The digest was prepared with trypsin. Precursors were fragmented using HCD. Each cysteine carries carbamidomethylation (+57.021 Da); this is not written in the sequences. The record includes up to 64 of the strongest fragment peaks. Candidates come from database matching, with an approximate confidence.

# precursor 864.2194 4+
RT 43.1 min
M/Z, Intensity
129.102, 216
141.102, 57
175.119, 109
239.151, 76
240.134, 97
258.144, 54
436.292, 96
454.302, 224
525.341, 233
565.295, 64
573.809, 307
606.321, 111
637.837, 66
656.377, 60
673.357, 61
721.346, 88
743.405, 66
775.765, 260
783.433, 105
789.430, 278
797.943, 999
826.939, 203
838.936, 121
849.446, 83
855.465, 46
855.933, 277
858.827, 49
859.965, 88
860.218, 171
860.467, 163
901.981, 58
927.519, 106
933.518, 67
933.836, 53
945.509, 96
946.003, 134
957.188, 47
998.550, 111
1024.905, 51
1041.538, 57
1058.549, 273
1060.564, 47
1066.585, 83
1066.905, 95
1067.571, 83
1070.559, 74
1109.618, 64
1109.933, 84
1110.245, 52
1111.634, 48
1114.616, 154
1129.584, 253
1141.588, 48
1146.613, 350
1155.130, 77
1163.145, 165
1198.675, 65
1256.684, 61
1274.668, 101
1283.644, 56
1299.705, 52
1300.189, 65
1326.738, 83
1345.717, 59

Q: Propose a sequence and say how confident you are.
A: KQAGSLASLSDAPPLKSGLSSLAGAPSLKDSESKR
Est. probability: 99%

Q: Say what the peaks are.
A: y1 at 175.119 | y5 at 606.321 | y6 at 721.346 | y7 at 849.446 | y10 at 1146.613 | y10^2 at 573.809 | y12 at 1274.668 | y12^2 at 637.837 | y13 at 1345.717 | y13^2 at 673.357 | y18^2 at 901.981 | y19^2 at 945.509 | y22^2 at 1114.616 | y23^2 at 1163.145 | y23^3 at 775.765 | y24^2 at 1198.675 | y26^2 at 1299.705 | y28^3 at 933.518 | y29^3 at 957.188 | y33^3 at 1066.585 | b7 at 656.377 | b8 at 743.405 | b11 at 1058.549 | b12 at 1129.584 | b12^2 at 565.295 | b21^2 at 998.550 | y12-18 at 1256.684 | b2-18 at 239.151 | b2-17 at 240.134 | b11-17 at 1041.538 | b20-18^2 at 946.003 | parent-17^4 at 859.965 | internal GSL at 258.144 | internal PPLK at 436.292 | parent-17^4 isotope at 860.218 | parent-17^4 2nd isotope at 860.467